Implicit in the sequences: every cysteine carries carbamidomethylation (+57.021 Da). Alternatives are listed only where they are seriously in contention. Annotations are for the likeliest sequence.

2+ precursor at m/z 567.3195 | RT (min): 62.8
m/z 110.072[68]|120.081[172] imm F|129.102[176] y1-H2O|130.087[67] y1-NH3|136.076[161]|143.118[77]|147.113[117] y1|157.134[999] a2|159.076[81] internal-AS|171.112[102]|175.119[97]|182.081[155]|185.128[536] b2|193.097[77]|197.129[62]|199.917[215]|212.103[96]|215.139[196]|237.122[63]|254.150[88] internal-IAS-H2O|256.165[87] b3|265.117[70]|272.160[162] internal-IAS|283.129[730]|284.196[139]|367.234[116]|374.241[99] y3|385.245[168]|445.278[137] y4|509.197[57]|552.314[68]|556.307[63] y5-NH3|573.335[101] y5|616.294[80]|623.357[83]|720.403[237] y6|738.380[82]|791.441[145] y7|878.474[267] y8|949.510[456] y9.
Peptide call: AIASAFQANLK
Estimated probability: 99%
Formula: C51H84N14O15
Calculated mass: 1132.6241 Da
Precursor mass error: +0.3 ppm
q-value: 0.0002
From protein: Apolipophorin (GEV33_014302, A0A8J6LD42)
Location: 141-151
Measured neutral mass: 1132.624 Da

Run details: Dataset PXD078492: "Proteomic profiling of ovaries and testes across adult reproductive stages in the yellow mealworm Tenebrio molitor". Sample from Tenebrio molitor. Sample details: material: ovary; time: 1 days post-eclosion. The protease here was trypsin. The fragmentation method was HCD, and the measurements were made on Q Exactive HF.